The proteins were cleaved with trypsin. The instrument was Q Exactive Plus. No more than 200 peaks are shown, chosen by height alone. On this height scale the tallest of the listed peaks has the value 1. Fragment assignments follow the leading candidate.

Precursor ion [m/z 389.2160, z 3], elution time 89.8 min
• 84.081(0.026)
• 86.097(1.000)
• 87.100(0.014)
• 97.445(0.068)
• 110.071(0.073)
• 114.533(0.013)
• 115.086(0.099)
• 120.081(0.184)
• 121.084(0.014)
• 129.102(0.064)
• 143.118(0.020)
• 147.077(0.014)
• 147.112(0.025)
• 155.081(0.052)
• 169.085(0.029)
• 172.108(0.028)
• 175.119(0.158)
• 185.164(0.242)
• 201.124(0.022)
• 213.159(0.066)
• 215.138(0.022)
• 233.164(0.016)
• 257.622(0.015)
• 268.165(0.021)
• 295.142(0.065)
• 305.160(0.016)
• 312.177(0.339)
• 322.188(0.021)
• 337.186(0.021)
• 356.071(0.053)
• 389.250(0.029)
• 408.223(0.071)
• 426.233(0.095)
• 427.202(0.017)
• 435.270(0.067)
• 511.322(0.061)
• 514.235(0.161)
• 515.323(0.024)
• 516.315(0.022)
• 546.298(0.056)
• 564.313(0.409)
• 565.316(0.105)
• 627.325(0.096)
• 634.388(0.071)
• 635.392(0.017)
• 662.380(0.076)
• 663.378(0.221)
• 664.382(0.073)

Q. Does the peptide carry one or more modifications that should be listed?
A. No modifications to list.

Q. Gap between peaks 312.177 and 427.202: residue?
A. Delta = 115.025; match: aspartate (D) (residue mass 115.027).

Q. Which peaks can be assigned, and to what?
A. y1 175.119 | y2 312.177 | y3 427.202 | y4 514.235 | y4++ 257.622 | y5 627.325 | b2 155.081 | b3 268.165 | b5 426.233 | y5-H2O++ 305.160 | b4-H2O 337.186 | b5-H2O 408.223 | b7-H2O 634.388 | internal-LS 201.124 | Imm-L/I 86.097 | Imm-H 110.071 | Imm-L/I isotope 87.100 | b7-H2O isotope 635.392

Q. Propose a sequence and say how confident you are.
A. PGLSALLSDHR - 0.99